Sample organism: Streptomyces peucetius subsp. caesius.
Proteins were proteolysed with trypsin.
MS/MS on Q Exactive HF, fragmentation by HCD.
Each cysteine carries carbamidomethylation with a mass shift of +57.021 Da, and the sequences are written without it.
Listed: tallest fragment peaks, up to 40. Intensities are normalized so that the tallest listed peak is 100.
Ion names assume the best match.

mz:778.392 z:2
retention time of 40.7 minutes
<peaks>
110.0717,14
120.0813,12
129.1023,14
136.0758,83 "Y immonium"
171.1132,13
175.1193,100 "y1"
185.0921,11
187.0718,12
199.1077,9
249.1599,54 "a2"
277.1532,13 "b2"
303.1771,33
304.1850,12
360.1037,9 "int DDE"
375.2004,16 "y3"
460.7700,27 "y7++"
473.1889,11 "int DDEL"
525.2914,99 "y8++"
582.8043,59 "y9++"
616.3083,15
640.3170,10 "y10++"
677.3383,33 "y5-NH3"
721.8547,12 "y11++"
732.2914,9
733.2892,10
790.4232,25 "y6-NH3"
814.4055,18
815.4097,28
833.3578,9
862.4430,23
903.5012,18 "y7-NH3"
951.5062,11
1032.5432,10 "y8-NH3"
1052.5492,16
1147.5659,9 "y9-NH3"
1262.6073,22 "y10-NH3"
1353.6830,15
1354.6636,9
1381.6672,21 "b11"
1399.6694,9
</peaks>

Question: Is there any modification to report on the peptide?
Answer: The answer is no.

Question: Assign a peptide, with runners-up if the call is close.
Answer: LYDDELIYRAER (0.99)

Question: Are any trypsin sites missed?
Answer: Yes, 1: after R9.